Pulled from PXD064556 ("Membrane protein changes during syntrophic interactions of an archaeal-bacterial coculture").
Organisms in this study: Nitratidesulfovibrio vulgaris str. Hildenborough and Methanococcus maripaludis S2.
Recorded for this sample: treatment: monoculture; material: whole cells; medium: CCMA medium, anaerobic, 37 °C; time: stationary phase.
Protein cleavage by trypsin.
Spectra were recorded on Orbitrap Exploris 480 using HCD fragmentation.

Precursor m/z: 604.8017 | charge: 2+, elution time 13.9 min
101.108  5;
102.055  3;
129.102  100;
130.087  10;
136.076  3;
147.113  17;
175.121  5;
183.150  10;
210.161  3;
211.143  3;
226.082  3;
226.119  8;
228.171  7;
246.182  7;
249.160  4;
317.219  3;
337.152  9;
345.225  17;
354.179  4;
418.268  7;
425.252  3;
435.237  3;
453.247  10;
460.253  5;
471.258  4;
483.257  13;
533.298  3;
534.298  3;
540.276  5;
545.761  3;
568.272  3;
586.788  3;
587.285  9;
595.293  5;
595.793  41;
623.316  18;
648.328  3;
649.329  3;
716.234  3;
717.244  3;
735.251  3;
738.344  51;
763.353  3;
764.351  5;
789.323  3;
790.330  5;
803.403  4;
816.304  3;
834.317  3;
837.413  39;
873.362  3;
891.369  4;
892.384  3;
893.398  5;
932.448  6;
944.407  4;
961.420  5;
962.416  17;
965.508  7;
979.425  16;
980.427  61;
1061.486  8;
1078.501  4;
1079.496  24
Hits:
1) ENKVDYDGLR (prob. 99%)
Chemical formula: C51H81N15O19
Theoretical neutral mass: 1207.5833 Da
Bonds covered: 8 of 9
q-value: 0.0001
From protein: 4-hydroxy-tetrahydrodipicolinate synthase (dapA, Q6LZP8)
Organism: Methanococcus maripaludis
Neutral mass: 1207.589 Da
Order not fixed by the main ion series: G8-L9
Peak assignments: immonium K = 101.108 | a1 = 102.055 | immonium Y = 136.076 | y1 = 175.121 | b2-H2O = 226.082 | y3 = 345.225 | b3-H2O = 354.179 | b4-H2O = 453.247 | y4 = 460.253 | b4 = 471.258 | y8++ = 483.257 | y9++ = 540.276 | b5-H2O = 568.272 | precursor-H2O++ = 595.793 | y5 = 623.316 | y6 = 738.344 | y7 = 837.413 | y8 = 965.508